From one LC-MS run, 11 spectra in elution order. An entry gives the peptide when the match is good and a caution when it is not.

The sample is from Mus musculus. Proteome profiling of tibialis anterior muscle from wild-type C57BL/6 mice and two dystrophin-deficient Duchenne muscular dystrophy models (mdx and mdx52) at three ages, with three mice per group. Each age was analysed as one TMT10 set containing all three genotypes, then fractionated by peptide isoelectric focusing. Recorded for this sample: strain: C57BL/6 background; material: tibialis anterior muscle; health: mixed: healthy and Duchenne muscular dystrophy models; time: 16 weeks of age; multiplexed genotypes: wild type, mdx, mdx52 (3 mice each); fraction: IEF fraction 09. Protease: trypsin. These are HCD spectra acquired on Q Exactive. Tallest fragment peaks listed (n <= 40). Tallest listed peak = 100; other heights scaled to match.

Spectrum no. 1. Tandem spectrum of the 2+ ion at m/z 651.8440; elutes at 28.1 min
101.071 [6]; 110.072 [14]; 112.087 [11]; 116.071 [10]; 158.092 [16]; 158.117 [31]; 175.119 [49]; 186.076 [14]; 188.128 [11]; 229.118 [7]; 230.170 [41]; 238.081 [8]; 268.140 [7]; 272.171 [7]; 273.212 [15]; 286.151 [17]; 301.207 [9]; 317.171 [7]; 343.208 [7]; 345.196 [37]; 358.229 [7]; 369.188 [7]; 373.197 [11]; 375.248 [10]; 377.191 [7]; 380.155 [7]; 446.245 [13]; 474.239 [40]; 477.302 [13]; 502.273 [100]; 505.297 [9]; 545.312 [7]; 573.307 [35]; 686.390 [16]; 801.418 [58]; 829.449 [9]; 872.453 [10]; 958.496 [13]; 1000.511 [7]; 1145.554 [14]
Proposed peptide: (+229.16)-DEVLDAQQR, secure
Molecular formula: C51[13C]4H92N15[15N]O20 | Precursor mass error: -3.4 ppm | Species: Mus musculus
Peak annotations:
Q immonium 101.071
R-NH3 immonium 112.087
y1-NH3 158.092
y1 175.119
EV internal 229.118
intact tag 230.170
y2-NH3 286.151
b1 345.196
a2 446.245
b2 474.239
y4 502.273
a3 545.312
b3 573.307
b4 686.390
b5 801.418
y7 829.449
b6 872.453
y8 958.496
b7 1000.511

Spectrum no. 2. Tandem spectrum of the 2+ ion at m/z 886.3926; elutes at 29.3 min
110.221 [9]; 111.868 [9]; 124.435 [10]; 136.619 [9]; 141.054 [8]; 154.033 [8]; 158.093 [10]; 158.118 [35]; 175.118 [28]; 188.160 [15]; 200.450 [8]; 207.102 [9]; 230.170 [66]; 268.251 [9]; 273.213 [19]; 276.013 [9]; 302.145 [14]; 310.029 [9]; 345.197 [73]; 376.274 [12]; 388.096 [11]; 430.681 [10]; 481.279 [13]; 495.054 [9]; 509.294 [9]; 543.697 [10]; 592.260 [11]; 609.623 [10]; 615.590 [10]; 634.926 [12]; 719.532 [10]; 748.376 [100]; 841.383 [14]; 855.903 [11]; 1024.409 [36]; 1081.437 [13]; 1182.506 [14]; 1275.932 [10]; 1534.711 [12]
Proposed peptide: (+229.16)-DSC(+57.02)TSEDGVLC(+57.02)SGR, probable
Molecular formula: C65[13C]4H115N20[15N]O29S2 | Precursor mass error: -0.5 ppm | Species: Mus musculus
Peak annotations:
y1-NH3 158.093
y1 175.118
intact tag 230.170
y3-NH3 302.145
b1 345.197
b3 592.260
y7 748.376
b7 1024.409
b8 1081.437

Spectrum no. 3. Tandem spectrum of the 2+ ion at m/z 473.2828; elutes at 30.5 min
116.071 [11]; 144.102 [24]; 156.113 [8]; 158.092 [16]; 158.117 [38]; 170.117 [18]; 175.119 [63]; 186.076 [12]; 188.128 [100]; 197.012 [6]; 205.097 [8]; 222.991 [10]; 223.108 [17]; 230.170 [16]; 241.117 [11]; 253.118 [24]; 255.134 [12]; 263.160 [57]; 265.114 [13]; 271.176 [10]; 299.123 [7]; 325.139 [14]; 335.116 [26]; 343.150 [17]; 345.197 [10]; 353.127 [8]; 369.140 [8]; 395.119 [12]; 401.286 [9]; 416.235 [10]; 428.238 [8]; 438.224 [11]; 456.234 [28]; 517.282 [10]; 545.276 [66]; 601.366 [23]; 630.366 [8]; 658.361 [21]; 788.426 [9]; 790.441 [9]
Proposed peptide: no peptide assigned

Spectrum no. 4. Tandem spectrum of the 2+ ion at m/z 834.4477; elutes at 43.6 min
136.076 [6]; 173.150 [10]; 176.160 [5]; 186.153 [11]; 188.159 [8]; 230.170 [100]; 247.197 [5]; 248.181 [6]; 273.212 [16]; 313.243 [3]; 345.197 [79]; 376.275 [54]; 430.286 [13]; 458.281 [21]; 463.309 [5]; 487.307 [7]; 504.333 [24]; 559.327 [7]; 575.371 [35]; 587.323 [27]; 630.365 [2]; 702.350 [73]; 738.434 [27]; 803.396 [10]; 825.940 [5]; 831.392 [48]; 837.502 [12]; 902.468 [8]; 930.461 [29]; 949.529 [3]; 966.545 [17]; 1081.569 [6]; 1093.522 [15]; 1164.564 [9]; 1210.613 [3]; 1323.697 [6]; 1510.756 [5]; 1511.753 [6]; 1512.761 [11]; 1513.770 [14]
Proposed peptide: (+229.16)-DELYEDAVQK(+229.16), uncertain / (+229.16)-DELYEDVAQK(+229.16), outside chance / (+229.16)-DLEYEDAVQK(+229.16), outside chance
The order of two neighbouring residues is in doubt.
Peak annotations (first sequence):
Y immonium 136.076
intact tag 230.170
b1 345.197
y1 376.275
y2-NH3 487.307
y2 504.333
a3 559.327
b3 587.323
precursor-NH3²⁺ 825.940
y7 1081.569
b8 1164.564
y9 1323.697

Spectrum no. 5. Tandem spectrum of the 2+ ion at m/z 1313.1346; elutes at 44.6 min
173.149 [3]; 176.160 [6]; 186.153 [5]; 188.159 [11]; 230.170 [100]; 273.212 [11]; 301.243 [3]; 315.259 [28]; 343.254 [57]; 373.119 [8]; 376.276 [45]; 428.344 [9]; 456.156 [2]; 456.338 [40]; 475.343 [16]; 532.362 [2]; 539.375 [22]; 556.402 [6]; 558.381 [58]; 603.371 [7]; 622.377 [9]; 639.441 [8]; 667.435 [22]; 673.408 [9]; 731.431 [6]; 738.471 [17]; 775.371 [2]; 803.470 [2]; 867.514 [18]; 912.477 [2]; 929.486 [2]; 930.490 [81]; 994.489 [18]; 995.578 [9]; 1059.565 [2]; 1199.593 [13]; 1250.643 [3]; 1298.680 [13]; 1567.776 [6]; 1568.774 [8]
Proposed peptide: (+229.16)-LLM(+15.99)QAEQTSDGPDPC(+57.02)DM(+15.99)VK(+229.16), secure
Molecular formula: C103[13C]8H183N25[15N]2O39S3 | Precursor mass error: +0.3 ppm | Species: Mus musculus
Peak annotations:
intact tag 230.170
a1 315.259
b1 343.254
DPC(+57.02) internal 373.119
y1 376.276
a2 428.344
b2 456.338
y2 475.343
b3-CH4SO 539.375
y3-CH4SO 558.381
b3 603.371
y3 622.377
b4-CH4SO 667.435
y4-CH4SO 673.408
b4 731.431
b5-CH4SO 738.471
b6-CH4SO 867.514
y6-CH4SO 930.490
y6 994.489
b7 1059.565
y9-CH4SO 1199.593
b10-CH4SO 1298.680
b13-CH4SO 1567.776
b13-CH4SO 13C 1568.774

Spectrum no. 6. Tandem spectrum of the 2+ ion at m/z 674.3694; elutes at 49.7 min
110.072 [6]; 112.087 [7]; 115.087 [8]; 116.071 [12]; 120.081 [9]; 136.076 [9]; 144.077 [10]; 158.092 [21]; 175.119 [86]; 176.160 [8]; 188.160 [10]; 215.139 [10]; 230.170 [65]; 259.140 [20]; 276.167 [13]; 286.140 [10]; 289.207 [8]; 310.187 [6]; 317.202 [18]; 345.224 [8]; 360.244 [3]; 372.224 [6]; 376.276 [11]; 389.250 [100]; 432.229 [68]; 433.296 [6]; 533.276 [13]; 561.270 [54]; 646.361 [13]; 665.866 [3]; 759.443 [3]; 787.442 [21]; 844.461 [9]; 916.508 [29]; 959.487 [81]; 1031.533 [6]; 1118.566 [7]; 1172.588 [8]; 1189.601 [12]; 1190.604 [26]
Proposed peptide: (+229.16)-SDELLGDLTR, secure
Molecular formula: C54[13C]4H99N14[15N]O21 | Precursor mass error: -0.1 ppm | Species: Mus musculus
Peak annotations:
R-NH3 immonium 112.087
y1-NH3 158.092
y1 175.119
LT internal 215.139
intact tag 230.170
y2-NH3 259.140
y2 276.167
LGD internal 286.140
a1 289.207
b1 317.202
y3-NH3 372.224
y3 389.250
b2 432.229
a3 533.276
b3 561.270
a5 759.443
b5 787.442
b6 844.461
y8 916.508
b7 959.487
y9 1031.533

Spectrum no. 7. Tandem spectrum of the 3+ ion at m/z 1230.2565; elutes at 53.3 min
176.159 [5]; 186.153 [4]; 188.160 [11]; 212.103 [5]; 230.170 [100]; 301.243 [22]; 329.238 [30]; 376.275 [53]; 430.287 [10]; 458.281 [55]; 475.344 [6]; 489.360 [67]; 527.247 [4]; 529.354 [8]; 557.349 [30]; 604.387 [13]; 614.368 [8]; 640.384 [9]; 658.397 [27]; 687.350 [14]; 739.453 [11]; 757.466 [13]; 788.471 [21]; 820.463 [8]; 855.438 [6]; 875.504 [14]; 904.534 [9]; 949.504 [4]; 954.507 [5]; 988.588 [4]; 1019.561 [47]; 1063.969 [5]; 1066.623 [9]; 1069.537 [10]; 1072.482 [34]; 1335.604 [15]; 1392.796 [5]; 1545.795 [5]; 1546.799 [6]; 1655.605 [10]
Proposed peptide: (+229.16)-VEVTVFDPNSLDPNRC(+57.02)ESC(+57.02)YGAESEDIK(+229.16), probable
Molecular formula: C151[13C]8H248N38[15N]2O56S2 | Precursor mass error: +1.0 ppm | Species: Mus musculus
Peak annotations:
PN internal 212.103
intact tag 230.170
a1 301.243
b1 329.238
y1 376.275
a2 430.287
b2 458.281
y2 489.360
PNSLD internal 527.247
a3 529.354
b3 557.349
y3 604.387
b4-H2O 640.384
b4 658.397
b5-H2O 739.453
b5 757.466
y5 820.463
b6 904.534
y6 949.504
b7 1019.561
y16-NH3²⁺ 1063.969
y16²⁺ 1072.482
y21²⁺ 1335.604
b12 1545.795
b12 13C 1546.799

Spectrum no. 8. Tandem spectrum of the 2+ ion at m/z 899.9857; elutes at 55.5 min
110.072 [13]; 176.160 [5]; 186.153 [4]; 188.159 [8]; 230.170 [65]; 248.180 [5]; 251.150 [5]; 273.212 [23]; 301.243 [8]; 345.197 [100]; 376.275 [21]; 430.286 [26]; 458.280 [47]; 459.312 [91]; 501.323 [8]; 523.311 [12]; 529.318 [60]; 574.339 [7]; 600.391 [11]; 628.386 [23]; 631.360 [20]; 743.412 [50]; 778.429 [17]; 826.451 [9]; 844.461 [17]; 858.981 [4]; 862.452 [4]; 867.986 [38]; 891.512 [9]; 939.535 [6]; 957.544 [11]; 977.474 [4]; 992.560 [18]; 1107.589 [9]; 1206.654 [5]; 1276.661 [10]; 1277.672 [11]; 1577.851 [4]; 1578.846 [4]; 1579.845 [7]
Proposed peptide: (+229.16)-DIAVDTLFGDM(+15.99)K(+229.16), secure
Molecular formula: C74[13C]8H133N15[15N]2O25S | Precursor mass error: -1.1 ppm | Species: Mus musculus
Peak annotations:
intact tag 230.170
b1 345.197
y1 376.275
a2 430.286
b2 458.280
y2-CH4SO 459.312
a3 501.323
y2 523.311
b3 529.318
y3-CH4SO 574.339
a4 600.391
b4 628.386
y4-CH4SO 631.360
b5 743.412
y5-CH4SO 778.429
b6-H2O 826.451
b6 844.461
precursor-CH4SO²⁺ 867.986
y6-CH4SO 891.512
b7-H2O 939.535
b7 957.544
y7-CH4SO 992.560
y8-CH4SO 1107.589
y9-CH4SO 1206.654
b10 1276.661
b10 13C 1277.672

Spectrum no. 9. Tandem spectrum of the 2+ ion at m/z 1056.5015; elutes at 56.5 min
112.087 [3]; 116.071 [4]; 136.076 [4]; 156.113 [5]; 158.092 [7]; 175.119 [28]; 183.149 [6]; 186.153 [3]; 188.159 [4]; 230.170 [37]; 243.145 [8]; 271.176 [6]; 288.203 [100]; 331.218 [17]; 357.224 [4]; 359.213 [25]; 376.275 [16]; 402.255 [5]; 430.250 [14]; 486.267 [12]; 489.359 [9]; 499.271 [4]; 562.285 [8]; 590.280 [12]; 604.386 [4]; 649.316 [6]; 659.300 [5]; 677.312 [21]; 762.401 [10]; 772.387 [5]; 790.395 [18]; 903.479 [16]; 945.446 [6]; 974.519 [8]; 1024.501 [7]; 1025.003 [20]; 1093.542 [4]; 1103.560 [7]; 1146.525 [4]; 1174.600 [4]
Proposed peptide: (+229.16)-EAC(+57.02)SILAEALC(+57.02)DM(+15.99)DIR, secure
Molecular formula: C83[13C]4H147N22[15N]O31S3 | Precursor mass error: -0.7 ppm | Species: Mus musculus
Peak annotations:
R-NH3 immonium 112.087
y1-NH3 158.092
y1 175.119
intact tag 230.170
y2-NH3 271.176
y2 288.203
a1 331.218
b1 359.213
a2 402.255
b2 430.250
y4-CH4SO 486.267
a3 562.285
b3 590.280
a4 649.316
b4-H2O 659.300
b4 677.312
a5 762.401
b5-H2O 772.387
b5 790.395
b6 903.479
y8-CH4SO 945.446
b7 974.519
precursor-CH4SO²⁺ 1024.501
b8 1103.560
b9 1174.600

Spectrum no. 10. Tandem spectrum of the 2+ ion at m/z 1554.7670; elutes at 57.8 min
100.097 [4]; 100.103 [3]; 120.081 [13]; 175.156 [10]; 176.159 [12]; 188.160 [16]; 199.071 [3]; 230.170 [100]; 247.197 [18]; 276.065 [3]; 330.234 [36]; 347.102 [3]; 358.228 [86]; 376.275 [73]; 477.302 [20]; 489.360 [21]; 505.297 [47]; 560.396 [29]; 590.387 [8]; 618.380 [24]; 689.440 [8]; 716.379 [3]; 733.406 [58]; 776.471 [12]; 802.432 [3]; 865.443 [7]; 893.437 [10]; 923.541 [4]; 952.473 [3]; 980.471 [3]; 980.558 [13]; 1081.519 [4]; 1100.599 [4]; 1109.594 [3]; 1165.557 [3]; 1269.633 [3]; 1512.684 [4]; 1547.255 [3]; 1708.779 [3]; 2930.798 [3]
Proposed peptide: (+229.16)-QFLDC(+57.02)STTQSDLTLC(+57.02)EGFSEALK(+229.16), secure
Molecular formula: C128[13C]8H216N30[15N]2O46S2 | Precursor mass error: -0.1 ppm | Species: Mus musculus
Peak annotations:
F immonium 120.081
intact tag 230.170
DC(+57.02) internal 276.065
a1 330.234
C(+57.02)EG internal 347.102
b1 358.228
y1 376.275
a2 477.302
y2 489.360
b2 505.297
y3 560.396
a3 590.387
b3 618.380
y4 689.440
b4-NH3 716.379
b4 733.406
y5 776.471
a5 865.443
b5 893.437
y6 923.541
a6 952.473
b6 980.471
y7 980.558
b7 1081.519
y8 1109.594
y9 1269.633
b11 1512.684

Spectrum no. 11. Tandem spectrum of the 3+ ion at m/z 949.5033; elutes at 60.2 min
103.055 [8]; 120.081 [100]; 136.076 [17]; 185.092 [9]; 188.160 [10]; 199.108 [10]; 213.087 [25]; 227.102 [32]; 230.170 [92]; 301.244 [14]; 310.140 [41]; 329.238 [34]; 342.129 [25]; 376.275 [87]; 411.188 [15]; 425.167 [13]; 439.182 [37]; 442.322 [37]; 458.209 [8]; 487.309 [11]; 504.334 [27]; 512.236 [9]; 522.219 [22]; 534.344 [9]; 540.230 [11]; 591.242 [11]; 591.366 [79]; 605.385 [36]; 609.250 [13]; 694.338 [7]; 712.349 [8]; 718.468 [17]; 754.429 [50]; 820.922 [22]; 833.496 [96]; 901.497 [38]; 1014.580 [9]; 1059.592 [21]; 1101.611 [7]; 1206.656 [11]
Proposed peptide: (+229.16)-VLYLDPEFPPDETSLFYSQK(+229.16), secure
Molecular formula: C129[13C]8H202N24[15N]2O39 | Precursor mass error: +1.7 ppm | Species: Mus musculus
Peak annotations:
F immonium 120.081
Y immonium 136.076
DP-CO internal 185.092
PE-CO internal 199.108
DP internal 213.087
PE internal 227.102
intact tag 230.170
a1 301.244
PPD internal 310.140
b1 329.238
DPE internal 342.129
y1 376.275
PPDE internal 439.182
b2 442.322
y2-NH3 487.309
y2 504.334
PPDET internal 540.230
y3 591.366
b3 605.385
b4 718.468
y4 754.429
y12²⁺ 820.922
b5 833.496
y5 901.497
y6 1014.580
b7 1059.592
y7 1101.611
b8 1206.656